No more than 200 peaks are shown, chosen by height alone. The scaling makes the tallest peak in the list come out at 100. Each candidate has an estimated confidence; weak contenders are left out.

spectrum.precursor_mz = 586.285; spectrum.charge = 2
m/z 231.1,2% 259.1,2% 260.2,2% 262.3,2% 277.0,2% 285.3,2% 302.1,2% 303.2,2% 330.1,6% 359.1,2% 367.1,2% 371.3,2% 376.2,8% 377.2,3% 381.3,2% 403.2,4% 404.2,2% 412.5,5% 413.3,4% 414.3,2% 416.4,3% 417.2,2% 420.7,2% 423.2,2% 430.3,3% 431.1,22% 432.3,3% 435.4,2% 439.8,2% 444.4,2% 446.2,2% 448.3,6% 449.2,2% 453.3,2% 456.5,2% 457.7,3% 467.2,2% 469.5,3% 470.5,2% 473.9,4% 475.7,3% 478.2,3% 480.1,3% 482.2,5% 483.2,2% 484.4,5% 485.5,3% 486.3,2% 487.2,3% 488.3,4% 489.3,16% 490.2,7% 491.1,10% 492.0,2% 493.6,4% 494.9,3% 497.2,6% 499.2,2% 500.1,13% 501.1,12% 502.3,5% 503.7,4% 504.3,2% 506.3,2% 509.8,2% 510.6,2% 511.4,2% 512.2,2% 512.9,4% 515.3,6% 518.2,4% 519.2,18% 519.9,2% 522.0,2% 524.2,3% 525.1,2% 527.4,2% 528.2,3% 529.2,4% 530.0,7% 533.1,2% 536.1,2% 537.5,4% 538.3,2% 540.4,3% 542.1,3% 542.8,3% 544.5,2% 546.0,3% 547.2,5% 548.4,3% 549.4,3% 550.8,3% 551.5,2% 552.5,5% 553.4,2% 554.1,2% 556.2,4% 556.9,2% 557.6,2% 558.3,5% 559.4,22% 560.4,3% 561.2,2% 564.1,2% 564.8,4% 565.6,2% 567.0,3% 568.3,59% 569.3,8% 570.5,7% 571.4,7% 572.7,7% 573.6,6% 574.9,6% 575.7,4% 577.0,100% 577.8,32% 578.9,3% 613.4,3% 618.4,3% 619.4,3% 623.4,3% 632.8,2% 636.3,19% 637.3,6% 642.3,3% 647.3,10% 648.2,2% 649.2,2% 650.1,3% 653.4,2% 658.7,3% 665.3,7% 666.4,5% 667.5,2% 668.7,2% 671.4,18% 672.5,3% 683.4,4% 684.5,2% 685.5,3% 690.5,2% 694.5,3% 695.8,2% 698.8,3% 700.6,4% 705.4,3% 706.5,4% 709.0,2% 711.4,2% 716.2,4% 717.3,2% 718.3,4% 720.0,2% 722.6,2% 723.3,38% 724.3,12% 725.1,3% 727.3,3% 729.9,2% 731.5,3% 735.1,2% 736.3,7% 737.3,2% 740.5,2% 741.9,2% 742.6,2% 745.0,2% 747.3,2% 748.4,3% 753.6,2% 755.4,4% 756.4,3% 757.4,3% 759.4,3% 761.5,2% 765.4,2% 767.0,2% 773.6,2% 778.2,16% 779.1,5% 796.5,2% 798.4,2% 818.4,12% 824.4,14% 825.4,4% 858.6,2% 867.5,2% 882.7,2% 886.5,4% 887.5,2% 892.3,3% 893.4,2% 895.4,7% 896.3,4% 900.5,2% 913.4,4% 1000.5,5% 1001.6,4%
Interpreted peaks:
mz,ion
330.1,b3-H2O
376.2,y3
377.2,y3 isotope
431.1,b4-H2O
432.3,b4-H2O isotope
489.3,y4
490.2,y4 isotope
518.2,b5-H2O
519.2,b5-NH3
577.0,prec-H2O++
636.3,y5
637.3,y5 isotope
723.3,y6
724.3,y6 isotope
824.4,y7
825.4,y7 isotope
892.3,b8-H2O
895.4,y8
896.3,y8 isotope
Potential peptides:
#1 EFATSFLNDK: 99%
Modifications: none
Theoretical neutral mass: 1170.5557 Da
Backbone bonds with an ion: 6 of 9
From protein: protein disulfide-isomerase (KP509_28G042400, A0A8T2RDR5)
Organism: Ceratopteris richardii
Neutral mass: 1170.555 Da
Residues whose order the peaks leave open: E1-F2, N8-K10

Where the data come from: The sample was obtained from Ceratopteris richardii. Experimental condition: run type: fraction series; material: frond extract; extract: native extract, size exclusion chromatography. Proteins were proteolysed with trypsin. Instrument used: Orbitrap Fusion. Expect fragment mass errors of up to 0.5 m/z.